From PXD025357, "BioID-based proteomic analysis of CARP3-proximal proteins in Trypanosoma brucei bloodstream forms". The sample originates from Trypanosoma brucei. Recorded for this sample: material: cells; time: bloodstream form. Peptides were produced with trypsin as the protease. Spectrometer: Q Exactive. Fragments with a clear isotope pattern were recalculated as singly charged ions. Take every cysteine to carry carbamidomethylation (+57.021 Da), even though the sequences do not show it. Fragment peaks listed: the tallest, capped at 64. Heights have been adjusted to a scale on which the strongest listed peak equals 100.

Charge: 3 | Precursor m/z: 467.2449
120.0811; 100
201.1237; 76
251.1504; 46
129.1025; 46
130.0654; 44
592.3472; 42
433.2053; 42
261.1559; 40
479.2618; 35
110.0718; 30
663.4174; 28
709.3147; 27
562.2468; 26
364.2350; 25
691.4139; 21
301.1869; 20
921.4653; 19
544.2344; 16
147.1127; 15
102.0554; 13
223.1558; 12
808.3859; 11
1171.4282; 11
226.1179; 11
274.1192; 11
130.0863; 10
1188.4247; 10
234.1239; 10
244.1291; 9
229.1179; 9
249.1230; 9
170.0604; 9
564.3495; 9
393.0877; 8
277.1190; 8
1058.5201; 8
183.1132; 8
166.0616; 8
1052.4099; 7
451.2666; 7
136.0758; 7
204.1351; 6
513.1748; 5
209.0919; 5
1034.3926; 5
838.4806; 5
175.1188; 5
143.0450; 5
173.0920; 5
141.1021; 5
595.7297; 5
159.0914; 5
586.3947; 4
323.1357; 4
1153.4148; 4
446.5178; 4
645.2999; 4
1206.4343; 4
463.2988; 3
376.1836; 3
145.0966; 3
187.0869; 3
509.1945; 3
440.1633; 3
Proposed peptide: DLLHLVFEGDNK, 0.99
Chemical formula: C63H98N16O20; Matched intensity: 75%; Cleavages seen: 10 of 11; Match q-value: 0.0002; Protein: Chaperone protein DNAJ, putative (Tb09.211.1550, Q38E01); Observed mass: 1398.713 Da
Ions assigned:
E immonium	102.0554
H immonium	110.0718
F immonium	120.0811
y1-H2O	129.1025
y1-NH3	130.0863
y1	147.1127
a2	201.1237
internal LH-CO	223.1558
b2	229.1179
y2-NH3	244.1291
internal FE-CO	249.1230
internal LH	251.1504
y2	261.1559
internal FE	277.1190
internal LLH	364.2350
y3	376.1836
y4	433.2053
a4	451.2666
b4	479.2618
y5-H2O	544.2344
y5	562.2468
a5	564.3495
b5	592.3472
a6	663.4174
b6	691.4139
y6	709.3147
y7	808.3859
b7	838.4806
y8	921.4653
y9	1058.5201